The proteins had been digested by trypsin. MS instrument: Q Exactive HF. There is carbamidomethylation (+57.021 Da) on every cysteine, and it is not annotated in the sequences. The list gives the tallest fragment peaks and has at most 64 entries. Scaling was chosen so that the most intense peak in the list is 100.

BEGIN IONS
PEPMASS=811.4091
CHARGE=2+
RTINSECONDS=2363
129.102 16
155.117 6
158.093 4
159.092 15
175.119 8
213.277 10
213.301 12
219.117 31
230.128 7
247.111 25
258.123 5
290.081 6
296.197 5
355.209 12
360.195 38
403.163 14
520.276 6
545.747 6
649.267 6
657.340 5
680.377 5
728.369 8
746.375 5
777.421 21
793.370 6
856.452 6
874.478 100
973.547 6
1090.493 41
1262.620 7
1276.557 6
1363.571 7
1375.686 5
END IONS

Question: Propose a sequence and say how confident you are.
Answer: M[Oxidation]VICEVPPPVEHAK, 99%

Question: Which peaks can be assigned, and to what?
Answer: 874.478 y8, 360.195 b3, 219.117 a2, 247.111 b2, 777.421 y7, 129.102 y1-H2O, 403.163 ICE internal, 355.209 y3, 1262.620 y11, 973.547 y9, 520.276 PPPVE internal, 649.267 b5, 290.081 CE internal, 296.197 b3-CH4SO, 657.340 PPPVEH internal, 680.377 y6

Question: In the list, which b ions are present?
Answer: b2, b3 and b5.

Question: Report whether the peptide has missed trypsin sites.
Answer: No site was missed.